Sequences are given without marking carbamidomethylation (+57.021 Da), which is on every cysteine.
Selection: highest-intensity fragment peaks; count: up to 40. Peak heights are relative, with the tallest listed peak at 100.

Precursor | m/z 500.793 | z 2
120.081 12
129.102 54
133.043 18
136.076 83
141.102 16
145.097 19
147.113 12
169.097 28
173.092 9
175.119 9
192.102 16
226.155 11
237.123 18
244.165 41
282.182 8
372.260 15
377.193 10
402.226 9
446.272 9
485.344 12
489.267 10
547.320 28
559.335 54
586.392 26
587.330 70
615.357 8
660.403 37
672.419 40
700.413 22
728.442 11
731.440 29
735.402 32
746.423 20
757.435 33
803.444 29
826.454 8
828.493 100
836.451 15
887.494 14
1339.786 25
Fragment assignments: 175.119 y1 | 446.272 y4 | 547.320 y5 | 660.403 y6 | 731.440 y7 | 828.493 y8 | 173.092 b2 | 145.097 a2 | 282.182 int(PAL)
Ranked matches:
#1 TAPALTLTGR (prob. 99%)
Formula: C43H77N13O14; Explained intensity: 24%; Backbone bonds with an ion: 6 of 9; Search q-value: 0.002; Order taken from the database: T1-A2, L7-G9

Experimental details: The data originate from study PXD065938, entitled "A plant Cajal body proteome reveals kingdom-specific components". Sample organism: Nicotiana benthamiana. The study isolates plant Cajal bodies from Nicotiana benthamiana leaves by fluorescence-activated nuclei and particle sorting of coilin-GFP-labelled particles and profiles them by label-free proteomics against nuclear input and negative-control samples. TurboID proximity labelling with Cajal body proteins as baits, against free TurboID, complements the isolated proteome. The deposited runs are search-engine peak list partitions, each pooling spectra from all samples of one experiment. Enzyme used for proteolysis: trypsin. Fragment peaks have been charge-reduced to 1+ wherever their charge could be determined.